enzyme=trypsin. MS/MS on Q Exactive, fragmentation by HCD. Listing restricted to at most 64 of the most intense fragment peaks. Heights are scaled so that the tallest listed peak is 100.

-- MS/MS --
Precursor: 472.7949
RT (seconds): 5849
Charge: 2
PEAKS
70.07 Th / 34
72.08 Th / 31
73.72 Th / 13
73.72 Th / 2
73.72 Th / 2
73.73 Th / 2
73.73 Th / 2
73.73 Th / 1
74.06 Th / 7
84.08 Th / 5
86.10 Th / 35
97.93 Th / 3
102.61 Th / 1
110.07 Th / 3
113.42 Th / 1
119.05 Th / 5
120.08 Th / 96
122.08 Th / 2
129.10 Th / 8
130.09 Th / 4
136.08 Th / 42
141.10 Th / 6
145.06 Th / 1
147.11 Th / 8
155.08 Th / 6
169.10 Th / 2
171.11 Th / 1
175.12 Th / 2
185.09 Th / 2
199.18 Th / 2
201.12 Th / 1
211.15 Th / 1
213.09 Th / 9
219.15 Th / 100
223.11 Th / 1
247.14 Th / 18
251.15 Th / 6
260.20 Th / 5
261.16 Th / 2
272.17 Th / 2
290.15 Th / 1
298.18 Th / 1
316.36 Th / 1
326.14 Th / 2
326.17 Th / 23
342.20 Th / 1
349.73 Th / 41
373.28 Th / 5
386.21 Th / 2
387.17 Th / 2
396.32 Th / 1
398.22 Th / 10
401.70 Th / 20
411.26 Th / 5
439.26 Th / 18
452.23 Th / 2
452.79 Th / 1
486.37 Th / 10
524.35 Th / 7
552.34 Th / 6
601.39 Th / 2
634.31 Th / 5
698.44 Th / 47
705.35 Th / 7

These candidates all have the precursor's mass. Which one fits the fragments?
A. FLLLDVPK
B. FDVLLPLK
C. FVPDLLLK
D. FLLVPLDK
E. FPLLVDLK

C: FVPDLLLK. Matches among the b and y ions: 2 for A, 2 for B, 8 for C, 2 for D and 2 for E.

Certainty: 99%
Assignments: 70.07 is immonium P, 72.08 is immonium V, 84.08 is immonium K-NH3, 86.10 is immonium L/I, 120.08 is immonium F, 129.10 is y1-H2O, 130.09 is y1-NH3, 147.11 is y1, 185.09 is int PD-CO, 213.09 is int PD, 219.15 is a2, 247.14 is b2, 260.20 is y2, 326.17 is int PDL, 342.20 is int DLL, 349.73 is y6²⁺, 373.28 is y3, 439.26 is int PDLL, 486.37 is y4, 552.34 is int PDLLL, 601.39 is y5, 698.44 is y6